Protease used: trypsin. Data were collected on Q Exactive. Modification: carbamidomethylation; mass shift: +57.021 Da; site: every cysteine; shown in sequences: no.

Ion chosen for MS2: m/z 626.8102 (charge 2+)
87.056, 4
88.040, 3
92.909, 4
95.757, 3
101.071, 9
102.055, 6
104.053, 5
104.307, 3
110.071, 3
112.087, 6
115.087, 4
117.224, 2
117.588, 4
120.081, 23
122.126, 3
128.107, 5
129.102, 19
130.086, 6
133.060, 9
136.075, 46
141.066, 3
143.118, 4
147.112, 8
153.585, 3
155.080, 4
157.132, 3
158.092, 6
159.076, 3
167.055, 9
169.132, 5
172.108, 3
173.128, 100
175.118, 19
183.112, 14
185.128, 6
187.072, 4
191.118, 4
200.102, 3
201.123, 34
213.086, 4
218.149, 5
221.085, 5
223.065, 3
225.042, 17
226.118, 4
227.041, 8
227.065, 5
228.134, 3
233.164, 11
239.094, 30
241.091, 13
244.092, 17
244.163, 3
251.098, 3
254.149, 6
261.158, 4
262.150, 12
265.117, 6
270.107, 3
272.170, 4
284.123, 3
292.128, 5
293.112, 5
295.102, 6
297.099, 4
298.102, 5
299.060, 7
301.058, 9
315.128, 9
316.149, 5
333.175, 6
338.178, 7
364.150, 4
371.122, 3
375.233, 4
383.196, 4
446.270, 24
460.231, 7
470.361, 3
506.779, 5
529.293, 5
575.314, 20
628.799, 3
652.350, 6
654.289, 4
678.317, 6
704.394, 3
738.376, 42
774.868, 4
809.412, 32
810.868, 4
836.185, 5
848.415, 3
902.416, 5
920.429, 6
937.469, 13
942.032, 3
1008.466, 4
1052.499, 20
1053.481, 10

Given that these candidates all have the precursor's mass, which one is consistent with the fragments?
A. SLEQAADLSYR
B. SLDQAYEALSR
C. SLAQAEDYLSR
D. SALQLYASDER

SLDQAYEALSR, choice B. The b and y ion matches total 4 for A, 11 for B, 5 for C and 2 for D.

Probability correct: 0.99
Peak labels: 175.12 y1 | 262.15 y2 | 375.23 y3 | 446.27 y4 | 575.31 y5 | 738.38 y6 | 809.41 y7 | 937.47 y8 | 1052.50 y9 | 201.12 b2 | 316.15 b3 | 158.09 y1-NH3 | 460.23 y8-H2O++ | 183.11 b2-H2O | 173.13 a2 | 157.13 internal-AL-CO | 172.11 internal-QA-CO | 185.13 internal-AL | 200.10 internal-QA | 244.09 internal-DQ | 265.12 internal-YE-CO | 293.11 internal-YE | 315.13 internal-DQA | 364.15 internal-AYE | 88.04 Imm-D | 101.07 Imm-Q | 102.06 Imm-E | 112.09 Imm-R-NH3 | 136.08 Imm-Y